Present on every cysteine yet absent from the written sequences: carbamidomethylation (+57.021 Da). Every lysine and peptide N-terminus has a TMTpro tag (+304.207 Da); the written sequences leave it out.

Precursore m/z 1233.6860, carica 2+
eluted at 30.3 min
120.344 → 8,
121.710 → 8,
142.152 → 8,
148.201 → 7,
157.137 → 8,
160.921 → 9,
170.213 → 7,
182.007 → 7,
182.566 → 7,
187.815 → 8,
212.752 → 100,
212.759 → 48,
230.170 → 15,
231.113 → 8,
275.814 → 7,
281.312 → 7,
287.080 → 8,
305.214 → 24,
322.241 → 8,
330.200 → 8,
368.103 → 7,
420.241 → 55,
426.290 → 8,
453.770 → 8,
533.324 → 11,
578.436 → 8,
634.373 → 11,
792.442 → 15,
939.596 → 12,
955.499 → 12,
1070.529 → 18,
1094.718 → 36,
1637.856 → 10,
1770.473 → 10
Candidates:
1) DITTGYDSSQPNKK - firm, 99%
Modified residues: only the fixed ones | Elemental formula: C89[13C]21H179N21[15N]6O35 | Calculated monoisotopic mass: 2465.3584 Da | Share of listed intensity explained: 34% | Bond coverage: 7 of 13 | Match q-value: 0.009 | Order not shown by the fragments: T4-G5, S8-Q10, P11-K14
Peak labels: 420.241 [b(1)], 1094.718 [y(4)], 305.214 [whole tag], 1070.529 [b(7)], 792.442 [b(5)], 955.499 [b(6)], 533.324 [b(2)], 634.373 [b(3)]

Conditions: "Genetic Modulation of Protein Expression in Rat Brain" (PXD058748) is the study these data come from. Biological source: Rattus norvegicus. Sample details: material: whole brain. Protease: trypsin. Peptides were fragmented with HCD and the spectra were recorded on Orbitrap Fusion.